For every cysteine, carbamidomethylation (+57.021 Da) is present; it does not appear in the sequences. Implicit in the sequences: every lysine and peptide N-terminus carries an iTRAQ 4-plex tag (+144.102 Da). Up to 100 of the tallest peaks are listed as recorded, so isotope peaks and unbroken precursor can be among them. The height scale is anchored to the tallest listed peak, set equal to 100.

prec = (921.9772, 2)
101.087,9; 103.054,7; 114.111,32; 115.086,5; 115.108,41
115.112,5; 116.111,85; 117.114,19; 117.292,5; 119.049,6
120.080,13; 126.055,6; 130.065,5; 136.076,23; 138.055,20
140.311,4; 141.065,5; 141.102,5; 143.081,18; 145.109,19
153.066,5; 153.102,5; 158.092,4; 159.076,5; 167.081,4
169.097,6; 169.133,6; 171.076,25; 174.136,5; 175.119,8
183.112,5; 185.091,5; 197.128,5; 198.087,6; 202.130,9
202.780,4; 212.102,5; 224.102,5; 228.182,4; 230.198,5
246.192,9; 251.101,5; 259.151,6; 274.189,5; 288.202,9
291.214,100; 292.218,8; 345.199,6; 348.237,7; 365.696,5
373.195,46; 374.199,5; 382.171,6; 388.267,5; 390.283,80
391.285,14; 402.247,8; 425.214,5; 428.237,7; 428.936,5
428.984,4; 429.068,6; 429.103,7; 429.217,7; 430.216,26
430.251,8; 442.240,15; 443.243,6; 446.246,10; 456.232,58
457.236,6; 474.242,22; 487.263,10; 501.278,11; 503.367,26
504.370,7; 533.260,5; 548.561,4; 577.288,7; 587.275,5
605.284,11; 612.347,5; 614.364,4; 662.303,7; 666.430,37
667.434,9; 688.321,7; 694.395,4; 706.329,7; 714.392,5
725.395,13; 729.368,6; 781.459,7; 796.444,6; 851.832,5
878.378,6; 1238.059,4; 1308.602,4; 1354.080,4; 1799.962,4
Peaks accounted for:
mz,ion
291.214,y1 +K
390.283,y2 +V
503.367,y3 +L
666.430,y4 +Y
781.459,y5 +D
202.130,b1 +G
259.151,b2 +G
373.195,b3 +N
474.242,b4 +T
605.284,b5 +M
706.329,b6 +T
878.378,b8 +GD
274.189,y1-NH3
456.232,b4-H2O
587.275,b5-H2O
688.321,b6-H2O
174.136,a1
345.199,a3
446.246,a4
577.288,a5
141.065,internal TG-H2O
159.076,internal TG
136.076,immonium Y
145.109,intact tag
114.111,reporter
115.108,reporter
115.112,reporter
116.111,reporter
117.114,reporter
292.218,y1 isotope
374.199,b3 isotope
391.285,y2 isotope
457.236,b4-H2O isotope
504.370,y3 isotope
667.434,y4 isotope
Rank 1: GGNTMTGDAIDYLVK [99%]
PTMs: only the fixed ones
Formula: C74[13C]6H131N19[15N]2O26S
Monoisotopic mass: 1841.9437 Da
Precursor error: -2.1 ppm
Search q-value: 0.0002
Protein match: Collagen alpha-1(XII) chain (COL12A1, Q99715)
Residues: 214-228
Taxon: Homo sapiens
Precursor neutral mass: 1841.940 Da

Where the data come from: Origin (species): Homo sapiens. Sample details: material: brain vessel tissue; groups in itraq mix: control and three intracranial aneurysm subgroups (pooled). Proteolysis: trypsin. Note that the data were acquired on LTQ Orbitrap with HCD fragmentation.